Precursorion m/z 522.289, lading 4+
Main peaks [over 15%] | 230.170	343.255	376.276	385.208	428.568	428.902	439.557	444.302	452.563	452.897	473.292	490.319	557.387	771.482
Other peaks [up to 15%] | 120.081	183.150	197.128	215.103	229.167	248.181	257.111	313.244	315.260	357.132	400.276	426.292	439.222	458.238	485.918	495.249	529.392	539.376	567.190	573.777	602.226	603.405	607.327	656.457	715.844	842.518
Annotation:
230.17 tag ion
444.30 b2
557.39 b3
376.28 y1
771.48 b5
490.32 y2
343.26 b1
473.29 y2-17
385.21 int(VDAV)
529.39 a3
120.08 imm. F
315.26 a1
426.29 b2-18
656.46 b4
539.38 b3-18
715.84 y11^2
842.52 b6
215.10 int(VD)
603.41 y3
Best hit: (+229.16)-LTIVDAVGFGDQINK(+229.16) plus a calcium ion in place of two protons (+37.947 Da), site not determined
Confidence: probable, 90%
Runners-up: -
Measured neutral mass: 2085.127 Da

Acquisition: Organism: Mus musculus. Experimental condition: material: spinal cord, Triton X-100 insoluble fraction; extract: 0.5% Triton X-100 insoluble fraction. The peptides come from proteins digested with trypsin. Instrument of acquisition: Orbitrap Fusion Lumos.